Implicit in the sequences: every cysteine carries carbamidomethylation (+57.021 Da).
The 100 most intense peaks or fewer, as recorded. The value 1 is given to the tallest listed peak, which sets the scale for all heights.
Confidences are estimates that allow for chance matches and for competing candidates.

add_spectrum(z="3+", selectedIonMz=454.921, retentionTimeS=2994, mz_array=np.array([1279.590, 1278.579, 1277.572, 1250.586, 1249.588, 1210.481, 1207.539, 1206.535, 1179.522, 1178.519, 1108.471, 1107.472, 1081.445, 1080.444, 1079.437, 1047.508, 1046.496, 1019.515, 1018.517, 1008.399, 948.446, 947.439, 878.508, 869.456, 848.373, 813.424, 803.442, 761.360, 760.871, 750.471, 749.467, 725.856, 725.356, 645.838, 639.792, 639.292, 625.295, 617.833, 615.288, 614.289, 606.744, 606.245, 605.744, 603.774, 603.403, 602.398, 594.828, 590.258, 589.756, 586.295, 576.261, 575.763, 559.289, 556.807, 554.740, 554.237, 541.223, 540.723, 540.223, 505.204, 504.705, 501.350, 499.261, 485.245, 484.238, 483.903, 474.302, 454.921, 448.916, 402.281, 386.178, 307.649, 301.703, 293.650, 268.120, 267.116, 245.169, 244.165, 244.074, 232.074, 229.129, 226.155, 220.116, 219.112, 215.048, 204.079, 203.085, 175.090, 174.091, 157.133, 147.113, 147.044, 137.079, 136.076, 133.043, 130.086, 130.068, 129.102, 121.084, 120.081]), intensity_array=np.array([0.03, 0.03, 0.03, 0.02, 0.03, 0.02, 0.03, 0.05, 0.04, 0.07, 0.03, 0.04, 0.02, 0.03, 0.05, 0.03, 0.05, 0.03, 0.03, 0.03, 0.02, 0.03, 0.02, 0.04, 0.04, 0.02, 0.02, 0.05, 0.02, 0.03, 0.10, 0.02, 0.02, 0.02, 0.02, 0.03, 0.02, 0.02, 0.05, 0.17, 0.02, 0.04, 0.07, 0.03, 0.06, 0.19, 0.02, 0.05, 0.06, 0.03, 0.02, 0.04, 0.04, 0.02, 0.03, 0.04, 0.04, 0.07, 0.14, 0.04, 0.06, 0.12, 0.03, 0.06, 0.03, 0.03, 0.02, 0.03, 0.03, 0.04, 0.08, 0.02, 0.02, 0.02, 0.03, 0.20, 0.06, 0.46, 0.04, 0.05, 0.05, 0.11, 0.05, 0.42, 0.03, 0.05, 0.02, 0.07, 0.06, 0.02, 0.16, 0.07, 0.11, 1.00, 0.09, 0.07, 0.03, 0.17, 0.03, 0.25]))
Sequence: DNRVEFTVRVK
ID confidence: confident
Not ruled out: none in contention
Chemical formula: C59H99N19O18 | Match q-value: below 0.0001 | Source protein: Ankyrin-1-like isoform X1 (LOC113497879, A0A7E5VYS0) | Protein's organism: Trichoplusia ni | Measured neutral mass: 1361.741 Da
Assignments: 120.081 immonium F; 121.084 immonium F isotope; 129.102 y(1)-H2O; 130.086 y(1)-NH3; 147.113 y(1); 301.703 y(5)^2; 307.649 b(5)^2; 386.178 b(3); 402.281 y(3); 448.916 p-H2O^3; 454.921 p^3; 485.245 b(4); 499.261 int(NRVE); 501.350 y(4); 559.289 b(9)^2; 586.295 a(5); 602.398 y(5); 603.403 y(5) isotope; 614.289 b(5); 615.288 b(5) isotope; 749.467 y(6); 750.471 y(6) isotope; 761.360 b(6); 878.508 y(7)

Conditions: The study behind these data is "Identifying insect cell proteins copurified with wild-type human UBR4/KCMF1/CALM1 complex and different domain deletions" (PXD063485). Sample origin: Trichoplusia ni. Experimental condition: strain: High Five cells; material: purified recombinant human UBR4/KCMF1/CALM1 complex with copurified insect proteins; extract: HisTrap affinity and size-exclusion purification. The digestion used trypsin. Instrument and fragmentation method: Orbitrap Exploris 480, HCD.